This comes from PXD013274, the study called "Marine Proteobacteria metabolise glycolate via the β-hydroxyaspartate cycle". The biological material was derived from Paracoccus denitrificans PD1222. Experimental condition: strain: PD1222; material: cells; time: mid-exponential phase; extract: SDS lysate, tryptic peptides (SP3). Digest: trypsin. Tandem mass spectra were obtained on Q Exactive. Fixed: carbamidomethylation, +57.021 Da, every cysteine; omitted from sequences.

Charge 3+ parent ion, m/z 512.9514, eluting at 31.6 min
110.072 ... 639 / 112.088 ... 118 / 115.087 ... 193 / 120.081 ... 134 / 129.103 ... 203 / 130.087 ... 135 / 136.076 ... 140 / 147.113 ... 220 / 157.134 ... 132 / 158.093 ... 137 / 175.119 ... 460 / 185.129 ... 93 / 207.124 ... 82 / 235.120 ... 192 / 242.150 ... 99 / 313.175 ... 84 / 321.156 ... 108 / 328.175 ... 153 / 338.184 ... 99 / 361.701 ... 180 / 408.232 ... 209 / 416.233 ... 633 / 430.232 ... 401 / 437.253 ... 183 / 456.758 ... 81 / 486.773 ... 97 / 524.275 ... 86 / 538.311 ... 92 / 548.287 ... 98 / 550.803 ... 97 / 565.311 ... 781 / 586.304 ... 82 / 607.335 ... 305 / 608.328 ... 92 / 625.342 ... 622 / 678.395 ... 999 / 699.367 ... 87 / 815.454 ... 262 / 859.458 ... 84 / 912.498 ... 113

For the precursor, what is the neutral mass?
1535.832 Da, i.e. (m/z − 1.00728) × 3.

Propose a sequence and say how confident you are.
GNRPLSPHLQVYR
Probability: 99%

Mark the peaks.
678.395,y5
565.311,y4
110.072,H immonium
625.342,b6
175.119,y1
430.232,b8(2+)
607.335,b6-H2O
815.454,y6
408.232,y6(2+)
235.120,int PH
437.253,y3
361.701,b7(2+)
328.175,b3
136.076,Y immonium
158.093,y1-NH3
112.088,R-NH3 immonium
912.498,y7
321.156,y2-NH3
338.184,y2
242.150,int LQ
548.287,y4-NH3
550.803,b10(2+)
486.773,b9(2+)
538.311,b5
313.175,b6(2+)
859.458,b8
207.124,int PH-CO
456.758,y7(2+)

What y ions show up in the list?
y1, y2, y3, y4, y5, y6 and y7.

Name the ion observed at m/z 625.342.
m/z 625.342: b6, the first 6 residues (GNRPLS), charge 1+.

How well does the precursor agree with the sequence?
Taking 512.9513 as the calculated m/z, the error equals +0.2 ppm.

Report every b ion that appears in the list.
b3, b5, b6, b7, b8, b9 and b10.